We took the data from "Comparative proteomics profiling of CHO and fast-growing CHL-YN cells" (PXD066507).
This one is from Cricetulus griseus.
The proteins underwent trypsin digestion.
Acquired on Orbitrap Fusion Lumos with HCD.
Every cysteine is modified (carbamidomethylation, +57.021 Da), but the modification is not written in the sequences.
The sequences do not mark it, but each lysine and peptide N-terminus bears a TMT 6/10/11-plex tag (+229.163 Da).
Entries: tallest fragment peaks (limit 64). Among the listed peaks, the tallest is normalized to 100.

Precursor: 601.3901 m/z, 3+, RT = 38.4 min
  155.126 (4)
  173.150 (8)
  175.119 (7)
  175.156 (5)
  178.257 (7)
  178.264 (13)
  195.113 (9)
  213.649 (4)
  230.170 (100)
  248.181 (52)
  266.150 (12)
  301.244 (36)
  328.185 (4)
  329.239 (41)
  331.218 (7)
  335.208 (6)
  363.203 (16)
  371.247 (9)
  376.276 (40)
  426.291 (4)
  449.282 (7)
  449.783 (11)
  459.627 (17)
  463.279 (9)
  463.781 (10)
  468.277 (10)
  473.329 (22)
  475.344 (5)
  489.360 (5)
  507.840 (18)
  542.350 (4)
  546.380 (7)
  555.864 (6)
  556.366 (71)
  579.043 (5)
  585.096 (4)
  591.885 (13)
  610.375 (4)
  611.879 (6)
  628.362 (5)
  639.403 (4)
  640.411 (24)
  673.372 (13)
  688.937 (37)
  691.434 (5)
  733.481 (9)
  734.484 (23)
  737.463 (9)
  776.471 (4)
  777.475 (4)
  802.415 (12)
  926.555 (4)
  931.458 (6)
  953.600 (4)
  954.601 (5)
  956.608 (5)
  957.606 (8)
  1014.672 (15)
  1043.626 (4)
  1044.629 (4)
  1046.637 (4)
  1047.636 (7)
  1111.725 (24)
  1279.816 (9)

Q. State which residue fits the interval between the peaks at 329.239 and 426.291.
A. The separation is 97.052, consistent with proline (P) at residue mass 97.053.

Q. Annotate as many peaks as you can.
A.
m/z 376.276: y1
m/z 473.329: y2
m/z 1014.672: y5
m/z 507.840: y5²⁺
m/z 1111.725: y6
m/z 556.366: y6²⁺
m/z 591.885: y7²⁺
m/z 1279.816: y8
m/z 640.411: y8²⁺
m/z 688.937: y9²⁺
m/z 459.627: y9³⁺
m/z 737.463: y10²⁺
m/z 329.239: b1
m/z 426.291: b2
m/z 691.434: b5
m/z 301.244: a1
m/z 195.113: internal-PP
m/z 266.150: internal-PPA
m/z 363.203: internal-PPPA
m/z 542.350: internal-PSK
m/z 639.403: internal-PPSK
m/z 230.170: intact tag

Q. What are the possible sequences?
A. VPPPAPPSKPK
Match probability: 99%